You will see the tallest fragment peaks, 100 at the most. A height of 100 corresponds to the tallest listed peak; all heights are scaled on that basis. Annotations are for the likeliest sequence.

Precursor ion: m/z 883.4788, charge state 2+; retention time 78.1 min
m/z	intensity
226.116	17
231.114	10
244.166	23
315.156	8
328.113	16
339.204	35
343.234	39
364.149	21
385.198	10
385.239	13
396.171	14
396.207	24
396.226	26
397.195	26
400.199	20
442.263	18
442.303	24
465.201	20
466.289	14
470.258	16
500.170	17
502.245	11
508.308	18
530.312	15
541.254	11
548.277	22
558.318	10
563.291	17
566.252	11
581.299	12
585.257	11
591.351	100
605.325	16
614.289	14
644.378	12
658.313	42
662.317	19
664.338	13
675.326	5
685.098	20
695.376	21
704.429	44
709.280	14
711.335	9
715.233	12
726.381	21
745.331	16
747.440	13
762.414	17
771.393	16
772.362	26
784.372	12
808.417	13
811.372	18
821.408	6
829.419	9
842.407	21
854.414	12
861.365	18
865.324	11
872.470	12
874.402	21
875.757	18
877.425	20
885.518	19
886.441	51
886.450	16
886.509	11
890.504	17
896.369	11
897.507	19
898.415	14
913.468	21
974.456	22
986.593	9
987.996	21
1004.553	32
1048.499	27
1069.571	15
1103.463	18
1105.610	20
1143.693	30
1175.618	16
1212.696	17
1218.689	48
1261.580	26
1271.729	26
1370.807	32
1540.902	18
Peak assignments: 591.351 -> y5 | 1218.689 -> y10 | 704.429 -> y6 | 1004.553 -> y8 | 244.166 -> a3 | 548.277 -> b5 | 1105.610 -> y9 | 762.414 -> b7 | 890.504 -> y7 | 1175.618 -> b10
Peptide candidates:
#1 IASEFLTNWLPFLSK: 90%
Modifications: none
Chemical formula: C86H128N18O22
Theoretical neutral mass: 1764.9451 Da
Backbone bonds with an ion: 6 of 14
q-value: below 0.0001

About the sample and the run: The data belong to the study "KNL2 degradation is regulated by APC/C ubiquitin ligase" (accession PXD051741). This sample is of Arabidopsis thaliana origin. GS-tagged KNL2 was affinity-purified on IgG magnetic beads from PSB-D cell extracts, separated by SDS-PAGE, and the gel lanes were sliced and digested in-gel with trypsin. Peptides were run on a C18 nanoLC coupled to a maXis plus UHR-QTOF with DDA and CID. Experimental condition: extract: IgG bead affinity purification, in-gel tryptic digest. Proteolytic enzyme: trypsin. MS/MS acquired on maXis.